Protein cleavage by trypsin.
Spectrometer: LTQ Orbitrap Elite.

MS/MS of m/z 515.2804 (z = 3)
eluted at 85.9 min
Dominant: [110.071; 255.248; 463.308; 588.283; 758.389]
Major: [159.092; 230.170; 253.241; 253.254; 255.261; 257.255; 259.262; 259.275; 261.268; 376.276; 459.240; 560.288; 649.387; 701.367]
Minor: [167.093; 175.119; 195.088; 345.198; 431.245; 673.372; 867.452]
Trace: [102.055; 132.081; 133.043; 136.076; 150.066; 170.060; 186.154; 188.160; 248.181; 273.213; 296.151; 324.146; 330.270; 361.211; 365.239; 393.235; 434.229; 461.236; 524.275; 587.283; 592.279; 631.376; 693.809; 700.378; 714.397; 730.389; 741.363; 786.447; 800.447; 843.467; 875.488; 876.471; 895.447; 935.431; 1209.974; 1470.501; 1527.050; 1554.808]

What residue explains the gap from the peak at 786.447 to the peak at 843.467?
The interval measures 57.020 and matches glycine (G), residue mass 57.021.

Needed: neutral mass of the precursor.
1542.819 Da; that is (m/z − 1.00728) times 3.

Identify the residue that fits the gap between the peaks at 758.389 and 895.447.
Gap: 137.058 | Match: histidine (H) | Residue mass: 137.059

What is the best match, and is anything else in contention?
[TMT6plex]-DNELGHWSK[TMT6plex]
Confidence in the match: very high, 99%

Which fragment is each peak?
ion	m/z
immonium E	102.055
immonium H	110.071
immonium W	159.092
internal GH-28	167.093
internal GH	195.088
tag ion	230.170
internal HW-28	296.151
internal HW	324.146
b1	345.198
y1	376.276
a2	431.245
b2	459.240
y2	463.308
a3	560.288
b3	588.283
y3-18	631.376
y3	649.387
a4	673.372
b4	701.367
a5	730.389
b5-17	741.363
b5	758.389
y4	786.447
y5	843.467
a6	867.452
b6	895.447